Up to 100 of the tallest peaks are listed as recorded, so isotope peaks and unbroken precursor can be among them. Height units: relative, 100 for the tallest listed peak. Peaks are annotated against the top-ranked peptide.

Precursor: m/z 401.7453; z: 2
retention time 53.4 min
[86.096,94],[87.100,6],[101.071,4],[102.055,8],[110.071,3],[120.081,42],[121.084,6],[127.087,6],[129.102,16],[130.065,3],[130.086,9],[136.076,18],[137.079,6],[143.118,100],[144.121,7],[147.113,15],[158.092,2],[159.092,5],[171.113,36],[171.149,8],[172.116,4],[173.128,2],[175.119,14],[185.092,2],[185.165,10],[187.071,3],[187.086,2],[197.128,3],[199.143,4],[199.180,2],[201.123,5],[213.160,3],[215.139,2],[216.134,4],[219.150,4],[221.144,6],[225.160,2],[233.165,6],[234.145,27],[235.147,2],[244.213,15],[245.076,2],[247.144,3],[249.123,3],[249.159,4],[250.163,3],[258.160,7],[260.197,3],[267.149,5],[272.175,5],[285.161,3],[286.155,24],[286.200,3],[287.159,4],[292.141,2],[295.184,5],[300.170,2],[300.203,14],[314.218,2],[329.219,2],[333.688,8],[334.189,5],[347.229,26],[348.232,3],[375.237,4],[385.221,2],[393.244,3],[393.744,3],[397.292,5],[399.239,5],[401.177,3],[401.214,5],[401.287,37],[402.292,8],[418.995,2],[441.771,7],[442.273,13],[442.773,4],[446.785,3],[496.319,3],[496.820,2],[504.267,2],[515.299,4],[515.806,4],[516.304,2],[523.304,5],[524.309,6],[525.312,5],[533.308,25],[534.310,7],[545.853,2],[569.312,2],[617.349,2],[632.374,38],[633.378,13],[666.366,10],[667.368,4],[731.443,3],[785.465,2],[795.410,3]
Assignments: 147.11 is y1 +K, 234.15 is y2 +S, 347.23 is y3 +L, 533.31 is y4 +W, 632.37 is y5 +V, 731.44 is y6 +V, 171.11 is b2 +AV, 129.10 is y1-H2O, 130.09 is y1-NH3, 216.13 is y2-H2O, 329.22 is y3-H2O, 515.30 is y4-H2O, 143.12 is a2, 171.15 is int VV-CO, 173.13 is int LS-CO, 199.14 is int VV, 201.12 is int LS, 258.16 is int VW-CO, 272.18 is int WL-CO, 286.16 is int VW, 300.17 is int WL, 385.22 is int VVW, 399.24 is int VWL, 86.10 is immonium L/I, 159.09 is immonium W, 87.10 is immonium L/I isotope, 144.12 is a2 isotope, 172.12 is b2 isotope, 235.15 is y2 isotope, 287.16 is int VW isotope, 348.23 is y3 isotope, 516.30 is y4-H2O isotope, 534.31 is y4 isotope, 633.38 is y5 isotope
Top hit: AVVWLSK - 0.99
Modified residues: none; Chemical formula: C39H63N9O9; Intensity explained: 57%; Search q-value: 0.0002; Species: Entamoeba histolytica; Precursor neutral mass: 801.476 Da

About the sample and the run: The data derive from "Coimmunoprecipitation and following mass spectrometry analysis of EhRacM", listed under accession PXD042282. Sample species: Entamoeba histolytica HM-1:IMSS. Experimental condition: strain: HM-1:IMSS; material: trophozoites; genotype: HA-EhRacM overexpression; treatment: DSP crosslinking; medium: BIS medium; extract: anti-HA co-immunoprecipitation eluate. The peptides result from digestion with trypsin. Source instrument: Orbitrap Fusion Lumos.